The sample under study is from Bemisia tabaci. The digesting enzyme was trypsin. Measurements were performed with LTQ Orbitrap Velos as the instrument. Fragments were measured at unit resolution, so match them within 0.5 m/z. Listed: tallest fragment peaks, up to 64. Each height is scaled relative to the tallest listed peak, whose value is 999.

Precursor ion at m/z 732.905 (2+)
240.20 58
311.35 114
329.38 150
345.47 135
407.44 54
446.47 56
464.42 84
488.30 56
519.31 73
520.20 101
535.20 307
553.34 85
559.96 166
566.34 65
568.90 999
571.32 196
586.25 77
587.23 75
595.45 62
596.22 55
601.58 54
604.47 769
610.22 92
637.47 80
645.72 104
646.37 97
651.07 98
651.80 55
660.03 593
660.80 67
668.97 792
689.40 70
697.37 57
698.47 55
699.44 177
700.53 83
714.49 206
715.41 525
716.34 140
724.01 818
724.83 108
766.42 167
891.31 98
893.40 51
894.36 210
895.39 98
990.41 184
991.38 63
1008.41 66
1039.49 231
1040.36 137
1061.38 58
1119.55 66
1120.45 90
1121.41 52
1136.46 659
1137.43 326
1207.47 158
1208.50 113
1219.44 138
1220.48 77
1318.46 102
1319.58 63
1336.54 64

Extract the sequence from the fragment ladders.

Precursor neutral mass is 1463.795 Da (m/z 732.905, charge state 2+).

In the y series, reading runs from the C-terminus and begins at water plus a proton (19.018):
y ion 571.32: +552.30 = a gap, not read here
y ion 699.44: +128.12 = K/Q
y ion 1039.49: +340.05 = a gap, not read here
y ion 1136.46: +96.97 = P
y ion 1207.47: +71.01 = A
y ion 1336.54: +129.07 = E
Step from the final y ion to the whole peptide (MH+): 128.26 = K/Q

b series, N-terminal residue first, counted from a proton (1.007):
b ion 637.47: +636.46 = a gap, not read here
b ion 766.42: +128.95 = E
b ion 894.36: +127.94 = K/Q
b ion 1120.45: +226.09 = a gap (could be E + P, or L/I + L/I, in either order)
b ion 1219.44: +98.99 = V
b ion 1318.46: +99.02 = V
Whole peptide (MH+, less water) minus the last b ion: 128.33 = K/Q

Joining the ladders at b 637.47 and y 1039.49: 211.15 = a gap (could be N + P, in either order)

These singly charged ions give only part of the sequence: (K/Q)EAP[211.15]E(K/Q)[226.09]VV(K/Q).

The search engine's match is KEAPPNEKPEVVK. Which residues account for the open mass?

PN accounts for the 211.15 gap (calc. 211.096).
PE accounts for the 226.09 gap (calc. 226.095).
The whole peptide comes to 1463.798 Da, against 1463.795 measured.

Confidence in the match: 99%
Ions assigned: {"b2-H2O": 240.20, "y9(2+)": 520.20, "y5-H2O": 553.34, "y10-H2O(2+)": 559.96, "y10(2+)": 568.90, "y5": 571.32, "y11-H2O(2+)": 595.45, "y11(2+)": 604.47, "b6": 637.47, "b12(2+) or y12-H2O(2+)": 660.03, "y12(2+)": 668.97, "y6": 699.44, "y6 M+1": 700.53, "precursor-H2O(2+)": 724.01, "b7": 766.42, "b8": 894.36, "b8 M+1": 895.39, "y9": 1039.49, "y9 M+1": 1040.36, "y10-NH3": 1119.55, "b10": 1120.45, "b10 M+1": 1121.41, "y10": 1136.46, "y10 M+1": 1137.43, "y11": 1207.47, "y11 M+1": 1208.50, "b11": 1219.44, "b11 M+1": 1220.48, "b12": 1318.46, "y12": 1336.54}